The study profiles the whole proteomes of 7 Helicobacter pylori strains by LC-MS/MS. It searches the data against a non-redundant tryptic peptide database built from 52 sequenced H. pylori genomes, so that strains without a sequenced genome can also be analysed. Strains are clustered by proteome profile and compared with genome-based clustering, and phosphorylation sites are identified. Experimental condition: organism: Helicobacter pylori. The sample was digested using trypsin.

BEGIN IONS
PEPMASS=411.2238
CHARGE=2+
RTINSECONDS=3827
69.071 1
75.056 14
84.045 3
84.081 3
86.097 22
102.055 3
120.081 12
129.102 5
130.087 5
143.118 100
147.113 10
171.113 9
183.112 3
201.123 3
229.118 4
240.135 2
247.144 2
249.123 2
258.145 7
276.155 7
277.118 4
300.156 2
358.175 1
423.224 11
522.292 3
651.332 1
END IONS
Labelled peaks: 147.113 (y1), 276.155 (y2), 423.224 (y3), 522.292 (y4), 651.332 (y5), 171.113 (b2), 300.156 (b3), 129.102 (y1-H2O), 130.087 (y1-NH3), 258.145 (y2-H2O), 143.118 (a2), 201.123 (int EV-CO), 229.118 (int EV), 247.144 (int VF), 249.123 (int FE-CO), 277.118 (int FE), 84.045 (imm(E-H2O)), 84.081 (imm(K-NH3)), 86.097 (imm(L/I)), 102.055 (imm(E)), 120.081 (imm(F))
Candidates, best first:
* GIEVFEK (0.99)
Modifications: none
Calculated mass: 820.4331 Da
Mass error: -0.0 ppm
Matched intensity: 91%
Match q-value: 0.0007
Protein's organism: Helicobacter pylori
Measured neutral mass: 820.433 Da
Order not shown by the fragments: G1-I2